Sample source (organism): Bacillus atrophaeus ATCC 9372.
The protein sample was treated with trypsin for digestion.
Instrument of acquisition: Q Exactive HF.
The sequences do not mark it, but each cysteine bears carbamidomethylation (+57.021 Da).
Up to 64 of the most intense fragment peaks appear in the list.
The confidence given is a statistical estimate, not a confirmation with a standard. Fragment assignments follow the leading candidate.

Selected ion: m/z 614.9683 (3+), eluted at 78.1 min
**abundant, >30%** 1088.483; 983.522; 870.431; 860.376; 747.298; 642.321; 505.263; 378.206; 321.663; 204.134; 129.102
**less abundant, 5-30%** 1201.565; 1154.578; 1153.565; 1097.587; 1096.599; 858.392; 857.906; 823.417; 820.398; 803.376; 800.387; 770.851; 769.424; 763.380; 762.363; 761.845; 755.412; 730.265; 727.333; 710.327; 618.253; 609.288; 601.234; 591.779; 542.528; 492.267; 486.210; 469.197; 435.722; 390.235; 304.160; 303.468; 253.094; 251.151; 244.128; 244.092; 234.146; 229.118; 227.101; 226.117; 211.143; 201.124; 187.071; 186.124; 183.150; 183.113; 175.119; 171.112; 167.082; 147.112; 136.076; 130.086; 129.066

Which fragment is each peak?
147.112 y1 +K, 204.134 y2 +G, 390.235 y4 +SV, 505.263 y5 +D, 642.321 y6 +H, 321.663 y6 2+, 755.412 y7 +L, 378.206 y7 2+, 870.431 y8 +D, 435.722 y8 2+, 983.522 y9 +L, 492.267 y9 2+, 1096.599 y10 +L, 800.387 y14 2+, 857.906 y15 2+ +D, 244.128 b2 +KD, 618.253 b5 +MQD, 747.298 b6 +E, 860.376 b7 +L, 1088.483 b9 +LD, 1201.565 b10 +L, 727.333 b12 2+ +HD, 770.851 b13 2+ +S, 820.398 b14 2+ +V, 129.102 y1-H2O, 130.086 y1-NH3, 186.124 y2-H2O, 226.117 b2-H2O, 227.101 b2-NH3, 486.210 b4-NH3, 601.234 b5-NH3, 730.265 b6-NH3, 761.845 b13-H2O 2+, 609.288 parent-NH3 3+, 201.124 internal LD-CO, 229.118 internal LD, 244.092 internal QD, 251.151 internal LH, 253.094 internal HD

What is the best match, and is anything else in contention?
KDMQDELLDLHDSVGK (almost certain, 99%)

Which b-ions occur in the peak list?
b2, b5, b6, b7, b9, b10, b12, b13 and b14.

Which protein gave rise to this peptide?
Quaternary amine transport ATP-binding protein (BATR1942_20135, A0ABM5M468), residues 206 to 221.

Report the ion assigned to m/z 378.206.
What appears at m/z 378.206 is y7 2+, namely the last 7 residues (LHDSVGK), charge 2+.

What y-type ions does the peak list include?
y1, y2, y4, y5, y6, y7, y8, y9, y10, y14 and y15.